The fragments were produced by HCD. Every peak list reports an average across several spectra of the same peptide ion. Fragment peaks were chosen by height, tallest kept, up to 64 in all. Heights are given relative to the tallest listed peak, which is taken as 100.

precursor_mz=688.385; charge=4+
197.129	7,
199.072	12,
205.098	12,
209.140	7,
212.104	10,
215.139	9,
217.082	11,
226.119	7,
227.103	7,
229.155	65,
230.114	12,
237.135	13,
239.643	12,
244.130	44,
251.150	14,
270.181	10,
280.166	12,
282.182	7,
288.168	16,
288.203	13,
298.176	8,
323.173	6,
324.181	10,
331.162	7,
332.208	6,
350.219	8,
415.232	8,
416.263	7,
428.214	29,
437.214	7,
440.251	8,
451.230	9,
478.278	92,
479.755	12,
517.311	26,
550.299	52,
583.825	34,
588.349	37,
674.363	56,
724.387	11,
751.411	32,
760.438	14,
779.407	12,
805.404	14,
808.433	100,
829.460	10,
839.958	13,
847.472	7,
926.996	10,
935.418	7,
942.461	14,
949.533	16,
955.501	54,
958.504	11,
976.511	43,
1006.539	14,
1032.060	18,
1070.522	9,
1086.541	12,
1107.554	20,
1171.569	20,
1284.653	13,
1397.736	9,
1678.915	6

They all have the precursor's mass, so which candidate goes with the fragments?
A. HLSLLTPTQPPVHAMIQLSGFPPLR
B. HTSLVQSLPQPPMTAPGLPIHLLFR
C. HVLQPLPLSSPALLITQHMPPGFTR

C.

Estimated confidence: high
Ion assignments:
mz,ion
209.140,a2
237.135,b2
239.643,b4(2+)
280.166,internal-PLS-H2O
282.182,internal-PAL
288.168,b5(2+)
298.176,internal-PLS
332.208,b3-H2O
350.219,b3
478.278,b4
674.363,y6
805.404,y7
839.958,y15(2+)
926.996,y17(2+)
942.461,y8
1032.060,y19(2+)
1070.522,y9
1171.569,y10
1284.653,y11
1397.736,y12
1678.915,y15